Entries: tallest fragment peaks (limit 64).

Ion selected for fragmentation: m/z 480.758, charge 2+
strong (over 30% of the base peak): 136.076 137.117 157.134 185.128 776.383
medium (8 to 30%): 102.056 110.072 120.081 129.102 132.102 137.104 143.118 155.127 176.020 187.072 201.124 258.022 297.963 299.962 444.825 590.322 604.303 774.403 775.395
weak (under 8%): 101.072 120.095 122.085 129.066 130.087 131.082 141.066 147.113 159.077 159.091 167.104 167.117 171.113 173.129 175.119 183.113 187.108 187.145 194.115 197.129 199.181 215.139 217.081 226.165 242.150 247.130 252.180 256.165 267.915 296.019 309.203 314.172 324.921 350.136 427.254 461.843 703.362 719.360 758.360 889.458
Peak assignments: 314.172 -> y2, 427.254 -> y3, 590.322 -> y4, 719.360 -> y5, 889.458 -> y7, 185.128 -> b2, 242.150 -> b3, 776.383 -> b7, 167.117 -> b2-H2O, 157.134 -> a2, 143.118 -> LG-CO internal, 159.077 -> GE-CO internal, 171.113 -> LG internal, 187.072 -> GE internal, 350.136 -> GEY internal, 102.056 -> imm(E), 136.076 -> imm(Y)
Leading candidate: ALGEYLER(+10)
Est. probability: 99%
Competing matches: -
Modifications: a heavy SILAC label on R8; Monoisotopic mass: 959.4952 Da; Share of listed intensity explained: 51%; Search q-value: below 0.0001; Source protein: Cytoplasmic dynein 1 heavy chain 1 (DYNC1H1, Q14204); Residues: 1614-1621; Order not shown by the fragments: none

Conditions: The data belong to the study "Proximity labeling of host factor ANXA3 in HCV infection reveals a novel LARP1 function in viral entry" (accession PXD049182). SILAC-labeled Huh7.5 cells, biotin labeling, streptavidin pull-down of mixed light/heavy lysates, SDS-PAGE and in-gel trypsin digestion; nanoAcquity C18 60 min gradient, Q Exactive DDA top15 HCD. Digestion was done with trypsin. Acquisition: HCD on Q Exactive.